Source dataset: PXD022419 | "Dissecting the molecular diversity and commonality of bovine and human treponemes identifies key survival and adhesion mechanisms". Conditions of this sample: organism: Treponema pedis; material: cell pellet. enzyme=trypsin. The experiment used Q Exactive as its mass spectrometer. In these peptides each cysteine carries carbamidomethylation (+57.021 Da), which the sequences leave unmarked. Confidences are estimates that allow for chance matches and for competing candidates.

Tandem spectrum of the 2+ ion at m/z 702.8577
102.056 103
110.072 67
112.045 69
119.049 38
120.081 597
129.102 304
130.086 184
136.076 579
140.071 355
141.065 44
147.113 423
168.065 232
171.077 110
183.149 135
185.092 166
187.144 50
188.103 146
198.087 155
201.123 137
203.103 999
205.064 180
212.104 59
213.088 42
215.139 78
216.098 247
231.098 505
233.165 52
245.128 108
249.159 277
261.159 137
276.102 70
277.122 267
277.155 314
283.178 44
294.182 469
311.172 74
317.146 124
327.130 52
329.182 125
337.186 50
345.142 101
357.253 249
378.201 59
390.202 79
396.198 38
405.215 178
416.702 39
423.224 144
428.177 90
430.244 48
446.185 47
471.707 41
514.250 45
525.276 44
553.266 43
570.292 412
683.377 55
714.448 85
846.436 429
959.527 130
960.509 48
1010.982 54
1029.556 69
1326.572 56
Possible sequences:
1. TENTIYIFEFK (very high, 99%)
Chemical formula: C67H97N13O20
Calculated monoisotopic mass: 1403.6973 Da
Mass error: +2.5 ppm
Share of listed intensity explained: 70%
Bond coverage: 9 of 10
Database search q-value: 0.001
Neutral mass: 1403.701 Da
Explained peaks: imm. E at 102.056, imm. F at 120.081, y1-H2O at 129.102, y1-NH3 at 130.086, imm. Y at 136.076, y1 at 147.113, int TI-CO at 187.144, int NT-CO at 188.103, int NT-H2O at 198.087, a2 at 203.103, b2-H2O at 213.088, int TI at 215.139, int NT at 216.098, b2 at 231.098, int IF-CO at 233.165, int IF at 261.159, y2-NH3 at 277.155, y2 at 294.182, int NTI-H2O at 311.172, a3 at 317.146, b3-H2O at 327.130, int NTI at 329.182, b3 at 345.142, int TIY at 378.201, int IFE at 390.202, y3-H2O at 405.215, y3 at 423.224, b4-H2O at 428.177, b4 at 446.185, y4-NH3 at 553.266, y4 at 570.292, y5 at 683.377, y6 at 846.436, y7 at 959.527